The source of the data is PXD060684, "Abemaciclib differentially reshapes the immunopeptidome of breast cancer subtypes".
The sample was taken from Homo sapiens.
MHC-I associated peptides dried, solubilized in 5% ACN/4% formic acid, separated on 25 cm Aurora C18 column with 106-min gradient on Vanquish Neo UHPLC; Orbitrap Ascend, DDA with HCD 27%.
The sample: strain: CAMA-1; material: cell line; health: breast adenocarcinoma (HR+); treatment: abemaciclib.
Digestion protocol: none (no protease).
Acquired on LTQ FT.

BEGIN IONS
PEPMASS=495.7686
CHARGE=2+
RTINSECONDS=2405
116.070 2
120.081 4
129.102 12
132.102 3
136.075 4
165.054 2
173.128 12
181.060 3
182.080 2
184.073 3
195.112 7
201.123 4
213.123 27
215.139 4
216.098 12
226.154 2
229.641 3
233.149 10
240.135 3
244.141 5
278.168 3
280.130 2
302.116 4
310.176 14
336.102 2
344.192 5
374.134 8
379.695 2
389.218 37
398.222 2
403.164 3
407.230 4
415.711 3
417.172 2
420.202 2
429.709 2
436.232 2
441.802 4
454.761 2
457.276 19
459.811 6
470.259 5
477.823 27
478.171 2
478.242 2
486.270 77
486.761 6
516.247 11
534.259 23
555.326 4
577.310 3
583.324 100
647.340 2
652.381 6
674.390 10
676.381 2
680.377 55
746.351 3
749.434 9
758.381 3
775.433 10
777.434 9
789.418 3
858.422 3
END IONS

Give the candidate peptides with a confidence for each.
SQKIPGM[+15.9949]TL (98%)

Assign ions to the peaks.
132.102: y1
233.149: y2
534.259: y5
647.340: y6
775.433: y7
216.098: b2
344.192: b3
457.276: b4
758.381: b7
379.695: b7²⁺
215.139: y2-H2O
470.259: y5-CH4SO
516.247: y5-H2O
486.761: precursor-H2O²⁺

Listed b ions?
b2, b3, b4 and b7.

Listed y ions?
y1, y2, y5, y6 and y7.

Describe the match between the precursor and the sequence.
By calculation the m/z is 495.7681, which means an error of +1.1 ppm.

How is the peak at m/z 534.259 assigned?
Peak m/z 534.259 -> y5: the last 5 residues (PGMTL), charge 1+.